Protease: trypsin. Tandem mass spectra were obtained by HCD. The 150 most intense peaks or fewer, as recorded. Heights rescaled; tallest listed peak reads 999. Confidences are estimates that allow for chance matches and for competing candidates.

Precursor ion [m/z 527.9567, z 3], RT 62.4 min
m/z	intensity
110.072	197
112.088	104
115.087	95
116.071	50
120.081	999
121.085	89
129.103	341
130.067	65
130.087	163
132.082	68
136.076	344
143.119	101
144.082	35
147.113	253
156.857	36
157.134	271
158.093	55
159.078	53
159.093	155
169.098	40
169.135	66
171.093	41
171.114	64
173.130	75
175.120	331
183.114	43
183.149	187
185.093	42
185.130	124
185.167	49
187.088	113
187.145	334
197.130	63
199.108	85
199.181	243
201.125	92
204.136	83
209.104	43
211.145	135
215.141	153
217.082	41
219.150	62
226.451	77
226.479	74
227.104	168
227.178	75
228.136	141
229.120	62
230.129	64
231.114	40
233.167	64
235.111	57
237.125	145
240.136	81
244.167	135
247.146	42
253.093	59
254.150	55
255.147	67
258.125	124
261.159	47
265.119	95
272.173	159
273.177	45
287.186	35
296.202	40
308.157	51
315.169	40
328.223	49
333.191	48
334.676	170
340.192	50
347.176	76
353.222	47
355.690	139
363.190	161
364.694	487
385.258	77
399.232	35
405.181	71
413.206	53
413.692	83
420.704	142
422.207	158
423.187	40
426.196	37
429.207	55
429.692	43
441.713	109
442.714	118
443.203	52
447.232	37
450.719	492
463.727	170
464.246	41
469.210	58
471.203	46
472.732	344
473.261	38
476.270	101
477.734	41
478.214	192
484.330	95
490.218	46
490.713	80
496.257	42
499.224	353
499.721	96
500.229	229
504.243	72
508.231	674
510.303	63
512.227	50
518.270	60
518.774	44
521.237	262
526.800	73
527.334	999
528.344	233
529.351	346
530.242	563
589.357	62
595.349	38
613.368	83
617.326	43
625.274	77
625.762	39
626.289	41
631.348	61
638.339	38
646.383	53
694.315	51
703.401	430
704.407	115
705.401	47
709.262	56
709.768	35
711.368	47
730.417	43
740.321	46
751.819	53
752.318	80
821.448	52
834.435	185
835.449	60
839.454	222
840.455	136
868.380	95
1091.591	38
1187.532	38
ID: LITYGTVMGGLLSEK [99%]
Elemental formula: C71H120N16O22S; Monoisotopic mass: 1580.8484 Da; Mass error: -0.1 ppm; Bond coverage: 10 of 14; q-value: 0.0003; Measured neutral mass: 1580.848 Da
Peak assignments: 703.401 (y7), 136.076 (Imm-Y), 129.103 (y1-H2O), 147.113 (y1), 199.181 (a2), 834.435 (y8), 130.087 (y1-NH3), 363.190 (y3), 704.407 (y7 13C), 476.270 (y4), 227.178 (b2), 130.067 (y2-NH3²⁺), 230.129 (y4-NH3²⁺), 589.357 (y5), 631.348 (b6-H2O), 646.383 (y6), 328.223 (b3), 730.417 (b7-H2O), 1091.591 (y11)